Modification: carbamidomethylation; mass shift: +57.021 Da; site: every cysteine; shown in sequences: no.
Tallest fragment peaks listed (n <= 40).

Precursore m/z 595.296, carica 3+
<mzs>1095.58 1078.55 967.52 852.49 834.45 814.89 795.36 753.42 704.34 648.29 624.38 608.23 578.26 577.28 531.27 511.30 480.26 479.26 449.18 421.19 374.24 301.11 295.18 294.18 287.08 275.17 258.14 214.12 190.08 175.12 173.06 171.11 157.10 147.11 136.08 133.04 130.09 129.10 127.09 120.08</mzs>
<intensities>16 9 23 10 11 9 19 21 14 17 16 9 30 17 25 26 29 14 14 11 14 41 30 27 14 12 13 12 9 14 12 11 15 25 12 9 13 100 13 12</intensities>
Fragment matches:
147.11 y1 +K
275.17 y2 +Q
374.24 y3 +V
511.30 y4 +H
624.38 y5 +L
753.42 y6 +E
852.49 y7 +V
967.52 y8 +D
1095.58 y9 +Q
814.89 y14++
129.10 y1-H2O
130.09 y1-NH3
258.14 y2-NH3
1078.55 y9-NH3
479.26 internal-VELH
133.04 C(cam) immonium
Top candidate: (ac)-IGSCTQQDVELHVQK
P(correct): 0.90
Theoretical neutral mass: 1782.8570 Da | Explained intensity: 44% | Bonds covered: 10 of 14 | Taxon: Homo sapiens | Observed mass: 1782.866 Da | Order not fixed by the main ion series: G2-Q6

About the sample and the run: The biological material was derived from Homo sapiens. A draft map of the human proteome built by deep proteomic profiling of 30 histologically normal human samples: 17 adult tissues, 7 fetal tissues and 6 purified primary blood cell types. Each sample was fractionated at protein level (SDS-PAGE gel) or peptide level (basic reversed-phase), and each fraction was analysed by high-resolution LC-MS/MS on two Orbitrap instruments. Conditions of this sample: clinical group: histologically normal; time: adult; material: CD4+ T cells; extract: basic reversed-phase peptide fractionation; method: basic reversed-phase fractionation, LTQ Orbitrap Elite; fraction: 19. The proteins had been digested by trypsin. The method of fragmentation was HCD.